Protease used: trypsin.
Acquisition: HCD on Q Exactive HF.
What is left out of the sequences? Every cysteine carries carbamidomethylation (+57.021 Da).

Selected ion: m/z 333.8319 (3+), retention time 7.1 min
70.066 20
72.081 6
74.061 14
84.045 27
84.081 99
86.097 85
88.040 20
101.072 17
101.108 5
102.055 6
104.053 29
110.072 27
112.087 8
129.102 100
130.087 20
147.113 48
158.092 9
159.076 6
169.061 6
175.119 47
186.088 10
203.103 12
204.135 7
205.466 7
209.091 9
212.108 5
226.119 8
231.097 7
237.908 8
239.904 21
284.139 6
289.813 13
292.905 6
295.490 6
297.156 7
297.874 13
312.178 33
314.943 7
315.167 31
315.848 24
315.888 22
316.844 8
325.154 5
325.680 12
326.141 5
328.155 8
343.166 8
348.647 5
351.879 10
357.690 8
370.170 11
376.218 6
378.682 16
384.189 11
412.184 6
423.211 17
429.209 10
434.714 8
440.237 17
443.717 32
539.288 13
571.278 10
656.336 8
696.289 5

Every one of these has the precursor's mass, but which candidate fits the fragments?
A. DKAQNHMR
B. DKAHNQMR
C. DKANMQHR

C: DKANMQHR. Matched fragment ions of the b and y series: 4 for A, 4 for B and 8 for C.

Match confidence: confident, 98%
Explained peaks:
* 84.045 = Q-NH3 immonium
* 84.081 = K-NH3 immonium
* 88.040 = a1+
* 101.072 = Q immonium
* 101.108 = K immonium
* 104.053 = M immonium
* 110.072 = H immonium
* 112.087 = R-NH3 immonium
* 158.092 = y1-NH3+
* 175.119 = y1+
* 212.108 = y3-NH3++
* 226.119 = b2-H2O+
* 295.490 = y7+++
* 297.156 = b3-H2O+
* 312.178 = y2+
* 315.167 = b3+
* 328.155 = precursor-NH3+++
* 343.166 = y5++
* 370.170 = y6-NH3++
* 378.682 = y6++
* 412.184 = b4-NH3+
* 423.211 = y3-NH3+
* 429.209 = b4+
* 440.237 = y3+
* 571.278 = y4+